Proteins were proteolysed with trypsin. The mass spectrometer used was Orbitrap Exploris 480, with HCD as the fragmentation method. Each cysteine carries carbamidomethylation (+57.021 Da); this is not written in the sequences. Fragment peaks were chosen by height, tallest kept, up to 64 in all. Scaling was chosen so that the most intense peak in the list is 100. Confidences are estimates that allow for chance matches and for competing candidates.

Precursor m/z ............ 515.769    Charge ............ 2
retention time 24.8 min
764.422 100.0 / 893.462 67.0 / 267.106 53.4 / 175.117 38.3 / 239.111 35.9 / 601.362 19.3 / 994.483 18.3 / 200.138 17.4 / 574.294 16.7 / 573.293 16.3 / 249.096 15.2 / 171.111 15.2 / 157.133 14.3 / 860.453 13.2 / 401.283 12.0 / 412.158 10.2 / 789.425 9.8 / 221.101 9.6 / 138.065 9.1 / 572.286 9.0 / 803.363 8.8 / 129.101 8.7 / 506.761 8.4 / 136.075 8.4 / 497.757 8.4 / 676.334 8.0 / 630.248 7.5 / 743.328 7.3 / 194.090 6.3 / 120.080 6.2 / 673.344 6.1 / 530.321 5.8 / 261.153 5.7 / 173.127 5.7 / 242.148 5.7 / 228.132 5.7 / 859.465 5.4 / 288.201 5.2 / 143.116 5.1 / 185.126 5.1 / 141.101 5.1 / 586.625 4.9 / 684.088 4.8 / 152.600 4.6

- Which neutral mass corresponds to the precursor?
  1029.523 Da; that is (m/z − 1.00728) times 2.

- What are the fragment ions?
  175.117: y1
288.201: y2
401.283: y3
530.321: y4
601.362: y5
764.422: y6
893.462: y7
267.106: b2
630.248: b5
743.328: b6
249.096: b2-H2O
412.158: b3-H2O
239.111: a2
506.761: precursor-H2O(2+)
136.075: imm. Y

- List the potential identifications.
  HEYAELLR
Probability: 0.99

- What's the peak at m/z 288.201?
  m/z 288.201 is identified as y2, representing the last 2 residues (LR), charge 1+.

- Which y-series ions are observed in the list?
  y1, y2, y3, y4, y5, y6 and y7.